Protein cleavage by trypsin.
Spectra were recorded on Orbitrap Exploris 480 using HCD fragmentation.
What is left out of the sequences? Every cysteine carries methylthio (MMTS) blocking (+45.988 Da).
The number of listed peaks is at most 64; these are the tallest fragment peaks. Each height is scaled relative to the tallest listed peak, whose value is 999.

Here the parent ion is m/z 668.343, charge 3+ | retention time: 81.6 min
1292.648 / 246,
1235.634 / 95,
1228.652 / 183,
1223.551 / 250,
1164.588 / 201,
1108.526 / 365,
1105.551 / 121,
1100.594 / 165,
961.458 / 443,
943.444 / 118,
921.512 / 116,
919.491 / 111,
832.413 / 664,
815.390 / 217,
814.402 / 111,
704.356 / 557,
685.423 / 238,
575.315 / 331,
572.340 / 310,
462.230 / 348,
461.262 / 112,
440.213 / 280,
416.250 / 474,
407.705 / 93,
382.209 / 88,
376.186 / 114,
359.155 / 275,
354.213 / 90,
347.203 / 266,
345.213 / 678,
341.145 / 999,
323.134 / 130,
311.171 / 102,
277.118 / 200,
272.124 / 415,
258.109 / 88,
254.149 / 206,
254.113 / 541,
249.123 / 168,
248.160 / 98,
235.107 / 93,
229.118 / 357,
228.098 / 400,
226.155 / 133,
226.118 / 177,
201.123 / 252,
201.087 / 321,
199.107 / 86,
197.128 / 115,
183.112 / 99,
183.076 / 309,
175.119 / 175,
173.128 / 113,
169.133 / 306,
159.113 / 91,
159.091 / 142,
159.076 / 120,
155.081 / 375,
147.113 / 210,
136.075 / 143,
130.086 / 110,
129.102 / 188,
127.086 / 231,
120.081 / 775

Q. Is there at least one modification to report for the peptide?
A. Modified: yes (acetylation on the N-terminus and oxidation on M15).

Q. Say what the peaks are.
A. y1 (147.11) | y2 (248.16) | y3 (345.21) | y4 (416.25) | y6 (572.34) | y7 (685.42) | y9 (919.49) | y12 (1164.59) | y13 (1235.63) | y14 (1292.65) | b2 (201.09) | b3 (272.12) | b4 (359.16) | y1-H2O (129.10) | y1-NH3 (130.09) | y12-CH4SO (1100.59) | y14-CH4SO (1228.65) | b2-H2O (183.08) | b3-H2O (254.11) | b4-H2O (341.15) | b5-H2O (440.21) | int VGP (254.15) | int GPVG (311.17) | int PVGAG (382.21)

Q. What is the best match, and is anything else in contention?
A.
#1 [+42.0106]-ASASVGPVGAGSTSM[+15.9949]LGVAPTK: firm